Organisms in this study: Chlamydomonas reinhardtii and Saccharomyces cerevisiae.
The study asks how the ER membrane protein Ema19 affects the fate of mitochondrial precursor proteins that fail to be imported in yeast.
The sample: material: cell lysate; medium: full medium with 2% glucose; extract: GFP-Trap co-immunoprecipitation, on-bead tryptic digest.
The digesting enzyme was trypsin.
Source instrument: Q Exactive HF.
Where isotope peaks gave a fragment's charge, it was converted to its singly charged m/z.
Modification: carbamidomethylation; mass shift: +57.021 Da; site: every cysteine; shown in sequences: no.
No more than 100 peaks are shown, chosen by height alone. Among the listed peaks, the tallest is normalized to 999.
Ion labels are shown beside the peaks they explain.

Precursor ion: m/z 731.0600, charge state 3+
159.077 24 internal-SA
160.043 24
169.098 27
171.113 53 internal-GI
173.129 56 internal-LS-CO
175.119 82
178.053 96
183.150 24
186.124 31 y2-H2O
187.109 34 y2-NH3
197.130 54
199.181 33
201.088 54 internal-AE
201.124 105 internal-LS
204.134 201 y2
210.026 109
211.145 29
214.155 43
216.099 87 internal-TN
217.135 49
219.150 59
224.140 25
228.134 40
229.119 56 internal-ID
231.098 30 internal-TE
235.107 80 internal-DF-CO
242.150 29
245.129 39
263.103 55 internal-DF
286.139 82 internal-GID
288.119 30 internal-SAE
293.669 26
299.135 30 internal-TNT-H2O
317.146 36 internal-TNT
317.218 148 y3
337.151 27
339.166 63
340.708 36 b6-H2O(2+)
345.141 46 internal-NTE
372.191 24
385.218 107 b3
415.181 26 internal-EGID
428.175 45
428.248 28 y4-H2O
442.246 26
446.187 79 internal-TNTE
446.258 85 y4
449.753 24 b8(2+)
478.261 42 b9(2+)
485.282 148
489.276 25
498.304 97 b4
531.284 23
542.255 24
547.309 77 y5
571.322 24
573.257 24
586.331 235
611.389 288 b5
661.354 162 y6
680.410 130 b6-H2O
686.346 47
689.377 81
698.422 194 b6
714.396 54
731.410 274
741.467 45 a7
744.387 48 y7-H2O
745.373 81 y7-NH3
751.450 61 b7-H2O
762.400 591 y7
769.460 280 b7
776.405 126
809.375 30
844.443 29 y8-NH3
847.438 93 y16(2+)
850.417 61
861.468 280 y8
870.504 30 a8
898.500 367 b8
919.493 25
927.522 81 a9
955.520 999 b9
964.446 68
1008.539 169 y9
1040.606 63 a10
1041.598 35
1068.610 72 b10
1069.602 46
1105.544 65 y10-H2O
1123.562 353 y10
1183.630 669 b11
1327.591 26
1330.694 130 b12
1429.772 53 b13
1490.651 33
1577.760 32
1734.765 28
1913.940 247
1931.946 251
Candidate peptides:
- RIDLLSAEGIDFVTNTEIGK - firm, 99%
PTMs: none
Elemental formula: C96H159N25O33
Share of listed intensity explained: 71%
Source protein: Glutamate synthase [NADH] (GLT1, Q12680)
Residues: 1838-1857
Taxon: Saccharomyces cerevisiae
Neutral mass: 2190.158 Da
Residues the ladder does not order: R1-D3, G19-K20